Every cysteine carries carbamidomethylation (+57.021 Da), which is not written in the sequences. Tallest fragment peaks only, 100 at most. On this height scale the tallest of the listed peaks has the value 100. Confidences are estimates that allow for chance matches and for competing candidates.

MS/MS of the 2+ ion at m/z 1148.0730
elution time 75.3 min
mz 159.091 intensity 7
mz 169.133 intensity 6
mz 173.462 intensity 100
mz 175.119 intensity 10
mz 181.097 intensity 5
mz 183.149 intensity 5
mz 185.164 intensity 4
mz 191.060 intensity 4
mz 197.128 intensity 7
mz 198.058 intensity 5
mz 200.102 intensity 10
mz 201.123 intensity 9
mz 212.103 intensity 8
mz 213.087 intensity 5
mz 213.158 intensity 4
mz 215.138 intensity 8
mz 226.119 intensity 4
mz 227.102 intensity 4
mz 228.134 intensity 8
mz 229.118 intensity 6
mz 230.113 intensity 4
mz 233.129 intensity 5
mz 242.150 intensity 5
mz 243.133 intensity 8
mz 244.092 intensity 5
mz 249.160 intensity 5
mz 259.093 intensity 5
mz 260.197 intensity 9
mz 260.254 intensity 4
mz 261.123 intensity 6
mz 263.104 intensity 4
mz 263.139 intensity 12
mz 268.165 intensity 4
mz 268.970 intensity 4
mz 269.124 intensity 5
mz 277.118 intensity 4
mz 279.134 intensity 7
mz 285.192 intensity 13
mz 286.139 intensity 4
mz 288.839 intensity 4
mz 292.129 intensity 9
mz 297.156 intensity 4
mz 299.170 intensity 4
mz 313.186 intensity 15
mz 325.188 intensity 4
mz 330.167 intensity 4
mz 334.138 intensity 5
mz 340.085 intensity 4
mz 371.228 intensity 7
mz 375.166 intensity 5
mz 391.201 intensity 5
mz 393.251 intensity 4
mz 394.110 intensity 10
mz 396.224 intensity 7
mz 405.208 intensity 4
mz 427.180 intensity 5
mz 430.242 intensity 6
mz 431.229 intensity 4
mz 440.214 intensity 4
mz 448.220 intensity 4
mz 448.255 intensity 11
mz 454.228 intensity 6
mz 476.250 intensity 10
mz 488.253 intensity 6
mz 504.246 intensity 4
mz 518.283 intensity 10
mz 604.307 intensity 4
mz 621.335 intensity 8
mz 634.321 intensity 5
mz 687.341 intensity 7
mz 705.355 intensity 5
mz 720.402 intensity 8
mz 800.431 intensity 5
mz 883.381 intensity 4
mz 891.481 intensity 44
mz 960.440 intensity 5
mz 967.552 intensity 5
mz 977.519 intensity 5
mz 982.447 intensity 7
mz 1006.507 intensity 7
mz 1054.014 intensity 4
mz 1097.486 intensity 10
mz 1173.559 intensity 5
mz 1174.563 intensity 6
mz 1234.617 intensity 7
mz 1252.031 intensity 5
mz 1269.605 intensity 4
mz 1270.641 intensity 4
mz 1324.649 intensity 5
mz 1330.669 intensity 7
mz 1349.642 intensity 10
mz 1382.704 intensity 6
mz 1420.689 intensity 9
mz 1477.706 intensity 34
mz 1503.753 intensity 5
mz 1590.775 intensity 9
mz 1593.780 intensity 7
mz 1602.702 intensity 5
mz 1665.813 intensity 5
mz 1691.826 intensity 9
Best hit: AAGLYQTIGADIDDPYIEELK - 99%
Theoretical neutral mass: 2294.1318 Da; Explained intensity: 32%; Bond coverage: 13 of 20; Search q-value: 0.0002; Stretches of unproven order: A1-G3, I12-D13, P15-I17, L20-K21
Fragment annotation: y7 (891.481); y13 (1477.706); b4 (313.186); a4 (285.192); a5 (448.255); b5 (476.250); b3 (200.102); y11 (1349.642); y4 (518.283); y15 (1691.826); y12 (1420.689); y14 (1590.775); y2 (260.197); y8 (1006.507); b7-H2O (687.341); y10 (1234.617); y3-H2O (371.228); b7 (705.355); int AGL (242.150); int GAD (244.092); b8-H2O (800.431); b6 (604.307)

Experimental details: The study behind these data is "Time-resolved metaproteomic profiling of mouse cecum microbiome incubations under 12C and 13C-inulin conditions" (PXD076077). The proteins had been digested by trypsin. MS instrument: Orbitrap Fusion | fragmentation: HCD.